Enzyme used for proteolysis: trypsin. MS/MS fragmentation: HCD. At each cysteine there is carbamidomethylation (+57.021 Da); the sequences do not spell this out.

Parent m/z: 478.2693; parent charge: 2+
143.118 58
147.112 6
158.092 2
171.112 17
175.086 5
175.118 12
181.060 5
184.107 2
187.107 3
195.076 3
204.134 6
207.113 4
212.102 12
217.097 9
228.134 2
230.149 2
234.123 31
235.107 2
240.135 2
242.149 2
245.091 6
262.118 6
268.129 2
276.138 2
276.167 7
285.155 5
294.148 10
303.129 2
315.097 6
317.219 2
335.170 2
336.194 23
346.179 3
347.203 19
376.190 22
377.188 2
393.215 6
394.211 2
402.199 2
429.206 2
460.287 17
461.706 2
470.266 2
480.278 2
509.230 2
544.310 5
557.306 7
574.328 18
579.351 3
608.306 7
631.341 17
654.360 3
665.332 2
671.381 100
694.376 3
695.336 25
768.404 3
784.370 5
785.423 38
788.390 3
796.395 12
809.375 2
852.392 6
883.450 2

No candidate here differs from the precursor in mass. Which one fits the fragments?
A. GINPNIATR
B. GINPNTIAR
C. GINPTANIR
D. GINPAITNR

Candidate A.

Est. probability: 99%
Peak identities:
- 671.381: y6
- 143.118: a2
- 785.423: y7
- 336.194: y6(2+)
- 347.203: y3
- 574.328: y5
- 171.112: b2
- 460.287: y4
- 175.118: y1
- 212.102: int(NP)
- 276.167: y2
- 557.306: y5-17
- 393.215: y7(2+)
- 285.155: b3
- 654.360: y6-17
- 768.404: y7-17
- 228.134: int(IN)
- 268.129: b3-17
- 184.107: int(NP-28)
- 158.092: y1-17